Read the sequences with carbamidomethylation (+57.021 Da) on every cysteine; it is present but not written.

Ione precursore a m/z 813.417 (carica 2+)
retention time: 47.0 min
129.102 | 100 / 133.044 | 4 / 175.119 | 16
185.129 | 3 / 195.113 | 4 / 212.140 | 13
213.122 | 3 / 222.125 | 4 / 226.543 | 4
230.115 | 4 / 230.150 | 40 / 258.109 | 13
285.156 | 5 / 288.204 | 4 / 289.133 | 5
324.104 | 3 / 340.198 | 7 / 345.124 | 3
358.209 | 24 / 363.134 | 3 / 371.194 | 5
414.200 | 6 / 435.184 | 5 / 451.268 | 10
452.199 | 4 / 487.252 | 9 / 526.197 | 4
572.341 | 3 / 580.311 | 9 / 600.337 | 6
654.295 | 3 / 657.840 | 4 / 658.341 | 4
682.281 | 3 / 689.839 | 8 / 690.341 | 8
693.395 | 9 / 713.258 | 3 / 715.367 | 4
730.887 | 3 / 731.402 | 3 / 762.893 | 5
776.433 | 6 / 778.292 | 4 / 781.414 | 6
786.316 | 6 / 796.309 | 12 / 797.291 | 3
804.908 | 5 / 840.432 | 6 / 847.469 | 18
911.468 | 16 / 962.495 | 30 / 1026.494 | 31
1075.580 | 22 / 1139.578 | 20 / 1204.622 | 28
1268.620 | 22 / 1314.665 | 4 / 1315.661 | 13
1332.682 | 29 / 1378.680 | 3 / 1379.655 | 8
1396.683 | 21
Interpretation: TKQEIDAM[+15.9949]IEYIR (confidence 0.99)
Elemental formula: C70H116N18O24S | Intensity explained: 67% | Species: Fervidobacterium pennivorans | Precursor neutral mass: 1624.819 Da
Peak annotations: 175.119 y1+, 212.140 b2-H2O+, 213.122 b2-NH3+, 230.115 QE-CO internal, 230.150 b2+, 258.109 QE internal, 288.204 y2+, 340.198 b3-H2O+, 358.209 b3+, 371.194 QEI internal, 451.268 y3+, 487.252 b4+, 572.341 a5+, 580.311 y4+, 600.337 b5+, 689.839 y11-H2O++, 690.341 y11-H2O++ iso1, 693.395 y5+, 715.367 b6+, 762.893 y12++, 776.433 y6-CH4SO+, 781.414 p-CH4SO++, 804.908 p-NH3++, 840.432 y6+, 847.469 y7-CH4SO+, 911.468 y7+, 962.495 y8-CH4SO+, 1026.494 y8+, 1075.580 y9-CH4SO+, 1139.578 y9+, 1204.622 y10-CH4SO+, 1268.620 y10+, 1332.682 y11-CH4SO+, 1378.680 y11-H2O+, 1379.655 y11-NH3+, 1396.683 y11+

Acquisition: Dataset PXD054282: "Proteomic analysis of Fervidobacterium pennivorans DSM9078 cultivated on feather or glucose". The material is from Fervidobacterium pennivorans DSM 9078. The sample: strain: DSM 9078; genome: CP003260. Enzyme used for proteolysis: trypsin. For these measurements the instrument was Orbitrap Exploris 480.